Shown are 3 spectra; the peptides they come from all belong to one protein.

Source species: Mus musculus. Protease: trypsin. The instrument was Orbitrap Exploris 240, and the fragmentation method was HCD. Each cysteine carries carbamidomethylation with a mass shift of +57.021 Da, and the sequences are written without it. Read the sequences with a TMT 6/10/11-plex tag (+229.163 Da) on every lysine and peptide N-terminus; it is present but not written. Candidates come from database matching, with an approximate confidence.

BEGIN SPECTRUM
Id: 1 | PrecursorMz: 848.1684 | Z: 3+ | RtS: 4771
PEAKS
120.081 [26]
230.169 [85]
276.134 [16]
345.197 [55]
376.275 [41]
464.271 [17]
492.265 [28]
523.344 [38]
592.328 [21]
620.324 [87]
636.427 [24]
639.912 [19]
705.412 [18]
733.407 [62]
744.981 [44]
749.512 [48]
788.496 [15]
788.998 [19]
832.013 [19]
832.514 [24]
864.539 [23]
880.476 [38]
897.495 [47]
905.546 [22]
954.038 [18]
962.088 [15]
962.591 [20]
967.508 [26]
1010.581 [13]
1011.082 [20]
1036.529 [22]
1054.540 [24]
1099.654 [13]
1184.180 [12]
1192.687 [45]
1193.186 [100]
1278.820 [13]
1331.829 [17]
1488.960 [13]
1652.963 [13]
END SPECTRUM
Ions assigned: [(376.275, "y1"), (523.344, "y2"), (636.427, "y3"), (749.512, "y4"), (864.539, "y5"), (1278.820, "y7"), (639.912, "y7(2+)"), (1488.960, "y9"), (744.981, "y9(2+)"), (788.496, "y10(2+)"), (832.013, "y11(2+)"), (905.546, "y12(2+)"), (962.088, "y13(2+)"), (1099.654, "y15(2+)"), (345.197, "b1"), (492.265, "b2"), (620.324, "b3"), (733.407, "b4"), (880.476, "b5"), (967.508, "b6"), (1054.540, "b7"), (897.495, "b12(2+)"), (954.038, "b13(2+)"), (1010.581, "b14(2+)"), (1036.529, "b7-H2O"), (464.271, "a2"), (592.328, "a3"), (705.412, "a4"), (276.134, "internal-FQ"), (120.081, "imm F"), (230.169, "whole tag"), (788.998, "y10(2+) isotope"), (832.514, "y11(2+) isotope"), (962.591, "y13(2+) isotope"), (1011.082, "b14(2+) isotope")]
Interpretation: DFQLFSSPLGKDLLFK (very strong, 99%)

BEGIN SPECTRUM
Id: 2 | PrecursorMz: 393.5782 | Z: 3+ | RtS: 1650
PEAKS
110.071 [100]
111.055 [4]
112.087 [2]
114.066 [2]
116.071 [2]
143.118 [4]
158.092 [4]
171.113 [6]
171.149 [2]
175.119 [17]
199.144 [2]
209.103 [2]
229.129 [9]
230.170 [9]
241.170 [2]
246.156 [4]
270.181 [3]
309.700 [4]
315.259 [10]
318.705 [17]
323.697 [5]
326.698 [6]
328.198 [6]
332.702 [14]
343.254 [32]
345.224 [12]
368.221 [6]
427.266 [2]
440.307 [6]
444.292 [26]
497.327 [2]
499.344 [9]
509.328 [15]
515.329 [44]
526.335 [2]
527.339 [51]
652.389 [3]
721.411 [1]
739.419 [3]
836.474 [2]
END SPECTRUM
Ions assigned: [(175.119, "y1"), (246.156, "y2"), (345.224, "y3"), (444.292, "y4"), (515.329, "y5"), (652.389, "y6"), (326.698, "y6(2+)"), (739.419, "y7"), (836.474, "y8"), (343.254, "b1"), (440.307, "b2"), (527.339, "b3"), (332.702, "b4(2+)"), (368.221, "b5(2+)"), (158.092, "y1-NH3"), (229.129, "y2-NH3"), (328.198, "y3-NH3"), (427.266, "y4-NH3"), (721.411, "y7-H2O"), (509.328, "b3-H2O"), (323.697, "b4-H2O(2+)"), (315.259, "a1"), (499.344, "a3"), (143.118, "internal-AV-CO"), (171.113, "internal-AV"), (171.149, "internal-VV-CO"), (199.144, "internal-VV"), (209.103, "internal-HA"), (270.181, "internal-AVV"), (110.071, "imm H"), (112.087, "imm R-NH3"), (230.170, "whole tag")]
Interpretation: IPSHAVVAR (very strong, 99%)

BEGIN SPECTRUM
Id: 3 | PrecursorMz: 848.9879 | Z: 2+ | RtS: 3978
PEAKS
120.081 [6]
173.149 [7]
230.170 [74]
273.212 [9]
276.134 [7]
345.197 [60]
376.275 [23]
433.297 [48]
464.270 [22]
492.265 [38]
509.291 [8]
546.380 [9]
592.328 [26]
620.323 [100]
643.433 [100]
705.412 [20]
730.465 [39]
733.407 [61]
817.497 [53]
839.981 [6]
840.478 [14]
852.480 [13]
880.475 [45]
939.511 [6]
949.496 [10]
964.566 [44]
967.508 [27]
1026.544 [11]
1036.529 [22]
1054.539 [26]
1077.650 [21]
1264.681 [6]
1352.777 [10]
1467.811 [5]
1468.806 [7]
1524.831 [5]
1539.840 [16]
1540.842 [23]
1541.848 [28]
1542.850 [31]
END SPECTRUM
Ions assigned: [(376.275, "y1"), (433.297, "y2"), (546.380, "y3"), (643.433, "y4"), (730.465, "y5"), (817.497, "y6"), (964.566, "y7"), (1077.650, "y8"), (1352.777, "y10"), (345.197, "b1"), (492.265, "b2"), (620.323, "b3"), (733.407, "b4"), (880.475, "b5"), (967.508, "b6"), (1054.539, "b7"), (1264.681, "b9"), (949.496, "b6-H2O"), (1036.529, "b7-H2O"), (464.270, "a2"), (592.328, "a3"), (705.412, "a4"), (852.480, "a5"), (939.511, "a6"), (1026.544, "a7"), (839.981, "p-H2O(2+)"), (840.478, "p-NH3(2+)"), (276.134, "internal-FQ"), (120.081, "imm F"), (230.170, "whole tag")]
Interpretation: DFQLFSSPLGK (very strong, 99%)

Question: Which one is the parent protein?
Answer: Serotransferrin (Tf, Q921I1).

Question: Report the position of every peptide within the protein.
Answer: IPSHAVVAR (265-273), DFQLFSSPLGK (300-310), DFQLFSSPLGKDLLFK (300-315).

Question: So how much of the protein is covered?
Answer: The sequence coverage is 25 of 697 residues, equal to 4%.